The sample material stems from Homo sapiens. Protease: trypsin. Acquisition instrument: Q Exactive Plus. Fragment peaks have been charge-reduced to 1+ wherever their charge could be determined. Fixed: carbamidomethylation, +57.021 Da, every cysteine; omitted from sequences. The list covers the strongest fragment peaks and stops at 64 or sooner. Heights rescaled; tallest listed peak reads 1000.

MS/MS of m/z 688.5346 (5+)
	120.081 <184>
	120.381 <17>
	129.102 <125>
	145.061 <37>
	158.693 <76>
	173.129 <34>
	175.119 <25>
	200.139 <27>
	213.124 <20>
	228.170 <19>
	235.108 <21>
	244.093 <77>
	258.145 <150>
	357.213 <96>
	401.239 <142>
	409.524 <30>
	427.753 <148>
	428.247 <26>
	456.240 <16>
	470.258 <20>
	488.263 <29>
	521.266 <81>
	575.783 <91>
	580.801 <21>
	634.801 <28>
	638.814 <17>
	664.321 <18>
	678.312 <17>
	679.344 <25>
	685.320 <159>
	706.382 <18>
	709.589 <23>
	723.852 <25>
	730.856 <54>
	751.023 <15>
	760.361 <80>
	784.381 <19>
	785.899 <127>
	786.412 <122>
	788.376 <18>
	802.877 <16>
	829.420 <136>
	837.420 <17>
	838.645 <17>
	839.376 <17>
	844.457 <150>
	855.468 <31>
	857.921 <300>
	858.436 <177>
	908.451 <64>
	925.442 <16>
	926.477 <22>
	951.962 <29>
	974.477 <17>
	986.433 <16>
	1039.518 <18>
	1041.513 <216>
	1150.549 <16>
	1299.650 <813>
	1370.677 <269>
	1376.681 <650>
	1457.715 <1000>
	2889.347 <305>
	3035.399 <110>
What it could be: {"SGLVKPGSEADFSSSSSTGSISAPEVHMSTAGSKR": "99%"}
PTMs: none
Elemental formula: C142H232N42O55S
Error: -0.1 ppm
Explained intensity: 56%
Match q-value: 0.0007
From protein: Syntabulin (SYBU, Q9NX95)
Position in protein: 137-171
Protein's organism: Homo sapiens
Neutral mass: 3437.637 Da
Order taken from the database: S1-G2, K5-E9, P24-V26, S29-K34
Marked peaks: 120.081 (imm. F) | 145.061 (b2) | 175.119 (y1) | 228.170 (int VK) | 235.108 (int FS) | 258.145 (b3) | 357.213 (b4) | 521.266 (b11(2+)) | 706.382 (y7) | 751.023 (y23(3+)) | 760.361 (b16-NH3(2+)) | 785.899 (y15(2+)) | 829.420 (y16(2+)) | 837.420 (y8) | 855.468 (b9) | 857.921 (y17(2+)) | 908.451 (y18(2+)) | 926.477 (b10) | 951.962 (y19(2+)) | 974.477 (y9) | 1041.513 (b11) | 1299.650 (y12) | 1370.677 (y13) | 1457.715 (y14)